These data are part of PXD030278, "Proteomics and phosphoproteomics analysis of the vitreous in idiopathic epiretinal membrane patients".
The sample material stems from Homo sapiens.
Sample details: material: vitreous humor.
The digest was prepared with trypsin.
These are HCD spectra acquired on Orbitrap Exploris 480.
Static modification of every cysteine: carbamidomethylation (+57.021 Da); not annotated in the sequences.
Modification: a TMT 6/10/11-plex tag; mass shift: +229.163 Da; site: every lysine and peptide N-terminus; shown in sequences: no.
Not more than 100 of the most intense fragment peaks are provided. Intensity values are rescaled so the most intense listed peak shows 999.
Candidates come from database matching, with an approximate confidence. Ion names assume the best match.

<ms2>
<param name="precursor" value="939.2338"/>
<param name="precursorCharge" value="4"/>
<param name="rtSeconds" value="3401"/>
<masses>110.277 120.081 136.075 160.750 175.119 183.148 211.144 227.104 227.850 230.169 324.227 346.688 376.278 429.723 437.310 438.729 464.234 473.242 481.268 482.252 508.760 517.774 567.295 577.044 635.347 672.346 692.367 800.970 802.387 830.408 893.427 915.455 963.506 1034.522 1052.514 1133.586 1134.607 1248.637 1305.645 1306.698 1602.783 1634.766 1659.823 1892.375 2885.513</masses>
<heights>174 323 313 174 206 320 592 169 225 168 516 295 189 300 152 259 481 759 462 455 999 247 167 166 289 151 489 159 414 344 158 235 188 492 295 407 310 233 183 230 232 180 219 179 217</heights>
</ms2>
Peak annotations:
175.119 → y1
802.387 → y6
915.455 → y7
1052.514 → y8
1248.637 → y10
1305.645 → y11
1602.783 → y14
1659.823 → y15
830.408 → y15 2+
481.268 → b2
635.347 → b4
692.367 → b5
346.688 → b5 2+
438.729 → b7 2+
482.252 → b8 2+
1034.522 → b9
517.774 → b9 2+
1133.586 → b10
567.295 → b10 2+
429.723 → b7-H2O 2+
473.242 → b8-H2O 2+
508.760 → b9-H2O 2+
183.148 → int PL-CO
211.144 → int PL
227.104 → int PE
324.227 → int PLL
437.310 → int PLLL
120.081 → F immonium
136.075 → Y immonium
230.169 → whole tag
Best candidate: HNPGGPSSAVPLLLSYFQGPEAGPVHLFTTYDR
Confidence in the match: 90%
Modified residues: only the fixed ones
Theoretical neutral mass: 3752.9154 Da
Intensity explained: 77%
Bonds covered: 15 of 32
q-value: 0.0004
From protein: Retinol-binding protein 3 (RBP3, P10745)
Measured neutral mass: 3752.906 Da
Residues the ladder does not order: H1-N2, P3-G4, P6-S7, P11-Q18, P20-A22, P24-V25, F28-D32